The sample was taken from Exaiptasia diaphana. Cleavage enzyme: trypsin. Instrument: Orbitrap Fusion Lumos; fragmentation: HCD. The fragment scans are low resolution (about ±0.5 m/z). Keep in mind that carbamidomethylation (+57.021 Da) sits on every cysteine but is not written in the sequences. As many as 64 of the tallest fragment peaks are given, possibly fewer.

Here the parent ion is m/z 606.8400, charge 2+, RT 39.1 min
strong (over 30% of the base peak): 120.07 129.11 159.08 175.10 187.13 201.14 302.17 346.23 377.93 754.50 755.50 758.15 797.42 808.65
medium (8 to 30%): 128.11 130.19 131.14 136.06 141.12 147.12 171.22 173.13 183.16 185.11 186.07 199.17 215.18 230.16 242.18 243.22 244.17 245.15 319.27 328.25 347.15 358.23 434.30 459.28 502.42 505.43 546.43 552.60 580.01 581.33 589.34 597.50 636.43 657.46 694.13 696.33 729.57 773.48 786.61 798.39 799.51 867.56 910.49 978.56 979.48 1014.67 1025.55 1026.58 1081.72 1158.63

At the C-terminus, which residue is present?
R, arginine.

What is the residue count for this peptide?
11 residues.

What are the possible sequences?
TPFLPPTGVQR - 99%

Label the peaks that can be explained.
  754.50 y_7
  755.50 y_7 13C
  120.07 immonium F
  346.23 b_3
  377.93 y_7²⁺
  175.10 y_1
  199.17 b_2
  171.22 a_2
  657.46 y_6
  459.28 y_4 or b_4
  328.25 b_3-H2O
  1014.67 y_9
  867.56 y_8
  910.49 b_9
  434.30 y_8²⁺